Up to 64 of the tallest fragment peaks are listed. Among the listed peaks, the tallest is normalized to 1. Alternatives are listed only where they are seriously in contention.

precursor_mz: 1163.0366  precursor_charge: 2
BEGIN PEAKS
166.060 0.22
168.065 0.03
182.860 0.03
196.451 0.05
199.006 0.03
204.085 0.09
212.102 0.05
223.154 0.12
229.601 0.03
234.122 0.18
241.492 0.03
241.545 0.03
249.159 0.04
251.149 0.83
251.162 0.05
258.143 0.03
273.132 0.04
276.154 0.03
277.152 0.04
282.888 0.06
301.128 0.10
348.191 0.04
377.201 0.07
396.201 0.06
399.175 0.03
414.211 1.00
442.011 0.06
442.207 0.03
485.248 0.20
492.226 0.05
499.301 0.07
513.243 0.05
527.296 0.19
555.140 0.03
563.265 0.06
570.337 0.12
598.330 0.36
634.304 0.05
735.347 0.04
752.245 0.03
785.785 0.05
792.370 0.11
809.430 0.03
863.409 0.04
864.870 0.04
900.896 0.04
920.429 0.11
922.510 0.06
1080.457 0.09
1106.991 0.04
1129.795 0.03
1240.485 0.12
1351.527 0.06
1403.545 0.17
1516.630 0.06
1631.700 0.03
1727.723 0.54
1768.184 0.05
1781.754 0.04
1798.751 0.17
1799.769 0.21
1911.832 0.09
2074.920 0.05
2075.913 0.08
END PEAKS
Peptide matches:
  IHYIAPNIYC[+57.0215]C[+57.0215]GAGTAADTEK [99%]
Elemental formula: C100H153N27O33S2; Monoisotopic mass: 2324.0566 Da; Bonds covered: 17 of 20; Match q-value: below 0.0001; Residues whose order the peaks leave open: I1-H2, P6-N7, E20-K21
Fragment annotation:
414.21: b3+
251.15: b2+
1727.72: y16+
598.33: b5+
1799.77: y17+ iso1
485.25: internal-HYIA
527.30: b4+
1798.75: y17+
1403.55: y13+
1240.49: y12+
570.34: a5+
223.15: a2+
920.43: y10+
792.37: y8+
301.13: internal-HY
1080.46: y11+
1911.83: y18+
2075.91: y19+ iso1
499.30: a4+
377.20: y3+
563.27: y5+
396.20: b3-H2O+
922.51: b8+
1516.63: y14+
634.30: y6+
2074.92: y19+
492.23: y4+
212.10: internal-PN
273.13: internal-HY-CO
277.15: internal-YI
863.41: y9+
1781.75: y17-NH3+
348.19: internal-YIA
735.35: y7+
249.16: internal-YI-CO
809.43: b7+
276.15: y2+
258.14: y2-H2O+

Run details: Sampled organism(s): Sparus aurata. Sample details: material: skin mucus; treatment: hypoxia. enzyme=trypsin. Acquired on Q Exactive.